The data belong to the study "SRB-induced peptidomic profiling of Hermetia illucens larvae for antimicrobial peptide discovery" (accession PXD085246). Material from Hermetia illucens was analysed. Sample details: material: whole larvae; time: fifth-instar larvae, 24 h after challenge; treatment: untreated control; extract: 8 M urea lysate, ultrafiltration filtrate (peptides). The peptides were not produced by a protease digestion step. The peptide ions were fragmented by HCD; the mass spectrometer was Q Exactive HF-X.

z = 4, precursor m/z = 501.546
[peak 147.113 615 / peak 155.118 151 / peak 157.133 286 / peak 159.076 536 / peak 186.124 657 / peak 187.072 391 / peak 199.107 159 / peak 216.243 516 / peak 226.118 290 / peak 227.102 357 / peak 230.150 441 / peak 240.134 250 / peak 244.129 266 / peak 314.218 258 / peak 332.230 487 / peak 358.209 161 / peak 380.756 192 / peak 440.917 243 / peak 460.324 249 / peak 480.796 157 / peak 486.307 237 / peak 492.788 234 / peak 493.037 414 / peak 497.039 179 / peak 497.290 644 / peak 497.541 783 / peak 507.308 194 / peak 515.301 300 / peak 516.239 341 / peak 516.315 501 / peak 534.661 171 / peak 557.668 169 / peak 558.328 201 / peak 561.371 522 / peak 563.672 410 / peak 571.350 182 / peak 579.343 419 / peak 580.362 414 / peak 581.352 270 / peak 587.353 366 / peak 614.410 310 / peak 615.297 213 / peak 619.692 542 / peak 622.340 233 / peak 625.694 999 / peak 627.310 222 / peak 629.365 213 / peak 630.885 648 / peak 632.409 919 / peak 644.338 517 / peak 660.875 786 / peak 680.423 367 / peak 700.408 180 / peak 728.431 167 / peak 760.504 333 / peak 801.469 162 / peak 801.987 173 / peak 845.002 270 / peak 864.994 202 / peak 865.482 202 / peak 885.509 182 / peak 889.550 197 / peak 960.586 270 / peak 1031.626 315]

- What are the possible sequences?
  KDASGGKVTKAAEKATKGKK (99%)

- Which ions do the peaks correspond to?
  y1 = 147.11 | y3 = 332.23 | y4 = 460.32 | y5 = 561.37 | y6 = 632.41 | y7 = 760.50 | y7(2+) = 380.76 | y8 = 889.55 | y9 = 960.59 | y9(2+) = 480.80 | y10 = 1031.63 | y10(2+) = 516.32 | y11(2+) = 580.36 | y12(2+) = 630.89 | y13(2+) = 680.42 | y16(3+) = 534.66 | y17(2+) = 845.00 | y17(3+) = 563.67 | y18(3+) = 587.35 | y19(3+) = 625.69 | b2 = 244.13 | b6 = 516.24 | b7 = 644.34 | b13(2+) = 622.34 | b19(3+) = 619.69 | y3-H2O = 314.22 | y10-H2O(2+) = 507.31 | b2-H2O = 226.12 | b2-NH3 = 227.10 | b7-NH3 = 627.31 | p-H2O(4+) = 497.04 | p-NH3(4+) = 497.29 | internal AS = 159.08 | internal GK = 186.12 | internal DA = 187.07 | internal TK = 230.15 | internal ATKG = 358.21 | p-NH3(4+) 13C = 497.54

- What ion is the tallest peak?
  m/z 625.694 is due to y19(3+), that is, the last 19 residues (DASGGKVTKAAEKATKGKK), charge 3+.

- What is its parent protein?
  Elongation factor 1-alpha (HERILL_LOCUS476, A0A411NQB1), residues 444 to 463.

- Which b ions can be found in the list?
  b2, b6, b7, b13 and b19.

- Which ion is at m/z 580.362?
  That peak, m/z 580.362, is y11(2+): the last 11 residues (KAAEKATKGKK), charge 2+.